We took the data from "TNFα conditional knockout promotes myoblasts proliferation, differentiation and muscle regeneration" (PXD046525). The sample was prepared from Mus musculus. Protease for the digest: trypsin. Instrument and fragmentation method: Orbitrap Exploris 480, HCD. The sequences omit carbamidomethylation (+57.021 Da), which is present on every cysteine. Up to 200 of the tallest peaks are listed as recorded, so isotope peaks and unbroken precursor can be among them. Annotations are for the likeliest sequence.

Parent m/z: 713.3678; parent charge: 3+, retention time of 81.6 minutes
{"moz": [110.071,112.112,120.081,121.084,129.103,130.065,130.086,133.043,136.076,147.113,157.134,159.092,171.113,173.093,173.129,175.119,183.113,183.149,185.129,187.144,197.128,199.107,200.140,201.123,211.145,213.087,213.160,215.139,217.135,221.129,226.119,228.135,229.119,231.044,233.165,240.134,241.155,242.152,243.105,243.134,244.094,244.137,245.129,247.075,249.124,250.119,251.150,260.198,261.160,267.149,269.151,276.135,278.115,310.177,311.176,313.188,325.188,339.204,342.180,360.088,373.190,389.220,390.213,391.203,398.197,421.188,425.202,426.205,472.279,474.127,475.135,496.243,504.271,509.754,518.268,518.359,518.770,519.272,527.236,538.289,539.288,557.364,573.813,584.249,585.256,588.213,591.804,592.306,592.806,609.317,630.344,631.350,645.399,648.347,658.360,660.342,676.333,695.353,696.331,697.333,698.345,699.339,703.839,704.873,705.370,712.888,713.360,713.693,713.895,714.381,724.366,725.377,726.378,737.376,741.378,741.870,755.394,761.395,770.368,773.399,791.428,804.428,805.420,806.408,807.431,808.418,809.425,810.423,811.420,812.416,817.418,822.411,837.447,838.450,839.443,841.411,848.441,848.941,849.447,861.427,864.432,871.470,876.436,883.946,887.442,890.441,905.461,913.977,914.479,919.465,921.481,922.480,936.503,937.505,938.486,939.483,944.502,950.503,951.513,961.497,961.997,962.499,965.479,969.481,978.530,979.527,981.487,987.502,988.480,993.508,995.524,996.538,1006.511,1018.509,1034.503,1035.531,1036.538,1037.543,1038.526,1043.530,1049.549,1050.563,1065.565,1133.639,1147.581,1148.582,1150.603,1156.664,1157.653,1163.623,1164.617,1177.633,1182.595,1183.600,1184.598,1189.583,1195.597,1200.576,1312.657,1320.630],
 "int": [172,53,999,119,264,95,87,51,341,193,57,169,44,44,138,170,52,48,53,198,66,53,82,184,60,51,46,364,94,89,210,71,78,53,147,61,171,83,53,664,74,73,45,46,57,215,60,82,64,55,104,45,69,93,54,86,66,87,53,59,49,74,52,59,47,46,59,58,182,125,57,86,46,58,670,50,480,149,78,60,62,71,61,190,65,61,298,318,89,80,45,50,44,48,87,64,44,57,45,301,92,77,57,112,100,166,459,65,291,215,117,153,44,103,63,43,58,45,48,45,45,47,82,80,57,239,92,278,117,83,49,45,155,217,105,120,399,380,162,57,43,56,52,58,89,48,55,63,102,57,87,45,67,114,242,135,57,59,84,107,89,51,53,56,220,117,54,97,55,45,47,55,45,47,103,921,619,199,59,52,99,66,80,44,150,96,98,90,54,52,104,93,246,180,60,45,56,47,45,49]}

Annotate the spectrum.
147.113 y1 +K; 496.243 y4 +SFD; 609.317 y5 +L; 737.376 y6 +Q; 808.418 y7 +A; 978.530 y9 +GL; 1049.549 y10 +A; 1150.603 y11 +T; 185.129 b2 +LA; 313.188 b3 +Q; 770.368 b8; 841.411 b9 +A; 988.480 b10 +F; 129.103 y1-H2O; 130.086 y1-NH3; 391.203 y3-H2O; 592.306 y5-NH3; 961.497 y9-NH3; 704.873 y14-NH3 2+; 696.331 b7-NH3; 1200.576 b13-NH3; 1312.657 b14-H2O; 157.134 a2; 713.360 prec 3+; 120.081 imm F; 121.084 imm F isotope; 705.370 y14-NH3 2+ isotope; 713.693 prec 3+ isotope; 809.425 y7 isotope; 962.499 y9-NH3 isotope; 979.527 y9 isotope

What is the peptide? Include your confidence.
- LAQVADDGAFTAGLAQLSFDK - 99%